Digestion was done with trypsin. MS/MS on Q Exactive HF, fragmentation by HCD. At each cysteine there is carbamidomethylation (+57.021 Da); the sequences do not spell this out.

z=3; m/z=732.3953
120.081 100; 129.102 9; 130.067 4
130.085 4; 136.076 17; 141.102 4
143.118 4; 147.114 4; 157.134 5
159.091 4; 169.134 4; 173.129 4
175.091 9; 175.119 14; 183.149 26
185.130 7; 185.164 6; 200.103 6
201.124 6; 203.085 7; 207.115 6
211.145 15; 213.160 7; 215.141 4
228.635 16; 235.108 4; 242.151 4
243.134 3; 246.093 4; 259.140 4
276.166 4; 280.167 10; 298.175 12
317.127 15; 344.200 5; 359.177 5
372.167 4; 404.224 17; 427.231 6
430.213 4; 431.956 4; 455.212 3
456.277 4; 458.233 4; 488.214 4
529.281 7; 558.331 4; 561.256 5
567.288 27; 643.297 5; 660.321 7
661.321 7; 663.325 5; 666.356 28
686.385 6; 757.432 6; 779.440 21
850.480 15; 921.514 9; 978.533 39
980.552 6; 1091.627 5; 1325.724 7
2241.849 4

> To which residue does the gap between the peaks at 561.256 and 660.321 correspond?
Difference 99.065, in line with valine (V) (residue mass 99.068).

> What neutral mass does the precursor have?
It comes to 2194.164 Da, via (m/z − 1.00728) × 3.

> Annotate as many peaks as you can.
{"120.081": "imm F", "136.076": "imm Y", "157.134": "AI-CO internal", "173.129": "IS-CO internal", "175.091": "a2+", "175.119": "y1+", "183.149": "PI-CO internal", "185.130": "AI internal", "185.164": "LV-CO internal", "200.103": "GAA internal", "201.124": "IS internal", "203.085": "b2+", "207.115": "SF-CO internal", "211.145": "PI internal", "213.160": "LV internal", "235.108": "SF internal", "242.151": "IGA internal", "246.093": "NM internal", "259.140": "y2-NH3+", "276.166": "y2+", "280.167": "PIS-H2O internal", "298.175": "PIS internal", "317.127": "b3+", "344.200": "MLV internal", "359.177": "NML internal", "404.224": "y4+", "430.213": "ANML internal", "558.331": "PISFI internal", "561.256": "b5+", "567.288": "y5+", "643.297": "b6-NH3+", "660.321": "b6+", "666.356": "y6+", "779.440": "y7+", "850.480": "y8+", "921.514": "y9+", "978.533": "y10+", "1091.627": "y11+", "1325.724": "y13+"}

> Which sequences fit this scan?
MANMLVPISFIGAAIVYGATR
P(correct): 0.98

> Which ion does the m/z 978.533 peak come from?
Peak at m/z 978.533, assigned y10+: the last 10 residues (GAAIVYGATR), charge 1+.

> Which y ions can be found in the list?
y1, y2, y4, y5, y6, y7, y8, y9, y10, y11 and y13.

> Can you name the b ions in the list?
b2, b3, b5 and b6.

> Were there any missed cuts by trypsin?
None present.